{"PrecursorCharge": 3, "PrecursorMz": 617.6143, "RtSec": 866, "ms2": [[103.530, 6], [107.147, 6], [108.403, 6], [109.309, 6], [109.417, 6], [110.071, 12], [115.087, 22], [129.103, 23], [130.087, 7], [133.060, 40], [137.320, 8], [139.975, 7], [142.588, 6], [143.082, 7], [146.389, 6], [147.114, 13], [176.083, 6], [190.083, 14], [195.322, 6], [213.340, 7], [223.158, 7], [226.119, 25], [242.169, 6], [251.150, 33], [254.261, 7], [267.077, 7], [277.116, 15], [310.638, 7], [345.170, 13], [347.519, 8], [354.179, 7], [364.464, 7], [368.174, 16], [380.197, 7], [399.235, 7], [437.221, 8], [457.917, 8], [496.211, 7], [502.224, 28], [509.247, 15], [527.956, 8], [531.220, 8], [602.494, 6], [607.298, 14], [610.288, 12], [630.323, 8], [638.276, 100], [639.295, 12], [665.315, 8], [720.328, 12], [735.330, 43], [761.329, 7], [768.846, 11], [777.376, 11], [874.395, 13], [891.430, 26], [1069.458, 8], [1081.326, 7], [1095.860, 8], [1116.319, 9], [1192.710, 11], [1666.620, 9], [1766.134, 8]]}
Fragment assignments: imm H at 110.071, y(1) at 133.060, y(2) at 190.083, a(2) at 223.158, internal-PQ at 226.119, b(2) at 251.150, y(3) at 277.116, b(5)-H2O 2+ at 310.638, b(6) 2+ at 368.174, b(3) at 380.197, y(5) at 502.224, a(5) at 610.288, y(6) at 630.323, b(5) at 638.276, b(6) at 735.330
Proposed sequence: LHEEEPPQNM[Oxidation]KPQSGN
Est. probability: 99%
Modified residues: oxidation on M10; Chemical formula: C76H119N23O29S; Intensity explained: 45%; Bonds covered: 9 of 15; Protein's organism: Homo sapiens; Neutral mass: 1849.821 Da; Stretches of unproven order: L1-H2, P7-M10, P12-Q13

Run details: The material is from Homo sapiens. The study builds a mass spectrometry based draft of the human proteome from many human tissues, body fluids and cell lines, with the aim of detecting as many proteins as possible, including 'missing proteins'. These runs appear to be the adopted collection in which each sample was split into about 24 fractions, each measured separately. MS2 fragmentation method: HCD.